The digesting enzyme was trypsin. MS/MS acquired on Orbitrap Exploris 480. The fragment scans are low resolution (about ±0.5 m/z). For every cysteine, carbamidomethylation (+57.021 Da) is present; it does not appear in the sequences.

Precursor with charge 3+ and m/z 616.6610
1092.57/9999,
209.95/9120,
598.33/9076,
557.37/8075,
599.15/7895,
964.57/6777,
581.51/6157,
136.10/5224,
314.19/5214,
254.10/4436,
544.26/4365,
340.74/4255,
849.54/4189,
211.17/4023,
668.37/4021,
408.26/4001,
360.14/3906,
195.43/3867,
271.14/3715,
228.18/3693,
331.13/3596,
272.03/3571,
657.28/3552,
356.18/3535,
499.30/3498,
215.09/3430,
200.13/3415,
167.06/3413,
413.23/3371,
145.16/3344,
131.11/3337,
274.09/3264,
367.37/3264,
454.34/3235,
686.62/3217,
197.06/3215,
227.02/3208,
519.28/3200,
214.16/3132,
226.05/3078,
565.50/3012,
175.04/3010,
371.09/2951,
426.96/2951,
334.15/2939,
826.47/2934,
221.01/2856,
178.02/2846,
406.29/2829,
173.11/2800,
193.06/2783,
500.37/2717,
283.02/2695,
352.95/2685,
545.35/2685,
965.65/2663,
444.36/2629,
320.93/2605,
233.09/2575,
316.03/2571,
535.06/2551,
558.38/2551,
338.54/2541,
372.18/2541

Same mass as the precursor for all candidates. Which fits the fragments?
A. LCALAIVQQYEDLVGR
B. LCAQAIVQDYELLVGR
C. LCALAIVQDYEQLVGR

Answer: B
Tally of matched b and y ions: 4 for A, 11 for B and 4 for C.

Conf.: confident
Peaks accounted for: immonium Y (136.10), b3^2+ (173.11), y1 (175.04), y2-18 (214.16), b2 (274.09), y3 (331.13), y4 (444.36), b5 (544.26), y5 (557.37), y5 iso1 (558.38), b6 (657.28), y6 (686.62), y7 (849.54), y8 (964.57), y8 iso1 (965.65), y9 (1092.57)